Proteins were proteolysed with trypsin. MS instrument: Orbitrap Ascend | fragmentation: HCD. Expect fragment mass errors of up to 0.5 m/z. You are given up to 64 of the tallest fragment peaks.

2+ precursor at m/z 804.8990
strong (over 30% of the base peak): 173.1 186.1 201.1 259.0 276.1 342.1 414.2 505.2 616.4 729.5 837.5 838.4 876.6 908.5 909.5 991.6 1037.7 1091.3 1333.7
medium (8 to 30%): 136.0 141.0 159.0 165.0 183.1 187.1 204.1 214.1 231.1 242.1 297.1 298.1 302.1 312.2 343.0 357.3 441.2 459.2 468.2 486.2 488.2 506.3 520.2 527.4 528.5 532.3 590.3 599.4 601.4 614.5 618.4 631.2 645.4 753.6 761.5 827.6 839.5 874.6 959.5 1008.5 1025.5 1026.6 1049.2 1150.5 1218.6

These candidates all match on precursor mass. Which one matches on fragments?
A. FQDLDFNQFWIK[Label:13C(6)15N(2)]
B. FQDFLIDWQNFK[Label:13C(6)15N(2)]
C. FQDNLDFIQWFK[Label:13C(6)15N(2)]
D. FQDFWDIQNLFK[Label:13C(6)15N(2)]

Option C.

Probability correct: 0.99
Peak assignments: 1333.7 [y10]; 616.4 [y4]; 991.6 [y7]; 505.2 [b4]; 276.1 [b2]; 729.5 [y5]; 876.6 [y6]; 488.2 [b4-NH3 or y3]; 590.3 [a5]; 599.4 [y4-NH3]; 618.4 [b5]; 302.1 [y2]; 506.3 [b4+i]; 159.0 [Imm-W]; 1218.6 [y9]